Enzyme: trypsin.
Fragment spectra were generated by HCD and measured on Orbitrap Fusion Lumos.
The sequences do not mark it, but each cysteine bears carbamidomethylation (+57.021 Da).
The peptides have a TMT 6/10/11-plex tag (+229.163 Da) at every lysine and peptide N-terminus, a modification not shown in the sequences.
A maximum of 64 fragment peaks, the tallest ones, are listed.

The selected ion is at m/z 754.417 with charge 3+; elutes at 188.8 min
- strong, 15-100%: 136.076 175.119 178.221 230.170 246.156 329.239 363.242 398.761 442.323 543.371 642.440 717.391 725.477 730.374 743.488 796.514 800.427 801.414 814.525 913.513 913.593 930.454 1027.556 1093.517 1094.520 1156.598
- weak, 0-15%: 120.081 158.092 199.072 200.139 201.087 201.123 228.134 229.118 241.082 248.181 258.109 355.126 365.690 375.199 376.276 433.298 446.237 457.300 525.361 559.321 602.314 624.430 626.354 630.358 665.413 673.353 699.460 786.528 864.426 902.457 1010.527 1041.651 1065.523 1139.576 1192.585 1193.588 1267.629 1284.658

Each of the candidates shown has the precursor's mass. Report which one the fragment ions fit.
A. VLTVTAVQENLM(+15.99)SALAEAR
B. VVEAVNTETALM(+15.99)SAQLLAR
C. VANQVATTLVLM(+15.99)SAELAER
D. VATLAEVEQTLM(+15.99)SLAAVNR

It's A: VLTVTAVQENLM(+15.99)SALAEAR. Number of matched b and y ions: 16 for A, 3 for B, 4 for C and 2 for D.

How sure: almost certain
Marked peaks:
814.525 → b6
743.488 → b5
543.371 → b3
725.477 → b5-H2O
642.440 → b4
717.391 → y7
230.170 → cleaved tag
913.593 → b7
800.427 → y8-CH4SO
246.156 → y2
796.514 → b6-H2O
442.323 → b2
329.239 → b1
1027.556 → y10-CH4SO
1156.598 → y11-CH4SO
913.513 → y9-CH4SO
175.119 → y1
559.321 → y5
446.237 → y4
258.109 → QE internal
1284.658 → y12-CH4SO
630.358 → y6
228.134 → VQ internal
864.426 → y8
624.430 → b4-H2O
525.361 → b3-H2O
375.199 → y3
786.528 → a6
1041.651 → b8
158.092 → y1-NH3
201.087 → AE internal
201.123 → TV internal
200.139 → VQ-CO internal